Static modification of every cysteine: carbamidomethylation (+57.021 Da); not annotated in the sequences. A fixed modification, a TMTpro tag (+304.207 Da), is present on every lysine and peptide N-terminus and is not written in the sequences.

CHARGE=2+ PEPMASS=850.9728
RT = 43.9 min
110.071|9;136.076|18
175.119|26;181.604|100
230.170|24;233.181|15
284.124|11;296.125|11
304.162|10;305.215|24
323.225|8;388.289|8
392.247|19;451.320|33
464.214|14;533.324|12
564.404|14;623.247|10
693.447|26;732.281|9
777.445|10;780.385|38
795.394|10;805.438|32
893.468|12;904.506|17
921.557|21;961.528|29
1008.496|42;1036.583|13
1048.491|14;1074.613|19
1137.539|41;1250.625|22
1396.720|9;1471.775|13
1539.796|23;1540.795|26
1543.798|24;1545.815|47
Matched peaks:
  305.215 cleaved tag
  392.247 b1
  451.320 y1
  564.404 y2
  693.447 y3
  780.385 b4
  893.468 b5
  921.557 y5
  1008.496 b6
  1036.583 y6
  1137.539 b7
  1250.625 b8
Sequence: SWSDLDELK
Match probability: 0.99
Mods: only the fixed ones | Chemical formula: C64[13C]14H123N13[15N]4O24 | Bond coverage: 7 of 8 | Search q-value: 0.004 | Protein's organism: Mus musculus | Termini: one end was not made by the enzyme | Order not shown by the fragments: W2-S3

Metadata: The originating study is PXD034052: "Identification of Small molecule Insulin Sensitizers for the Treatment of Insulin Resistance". Organism of origin: Mus musculus. The sample: multiplex: pooled TMTpro-16plex channels of mixed experimental conditions. enzyme=trypsin. Acquisition: HCD on Orbitrap Eclipse.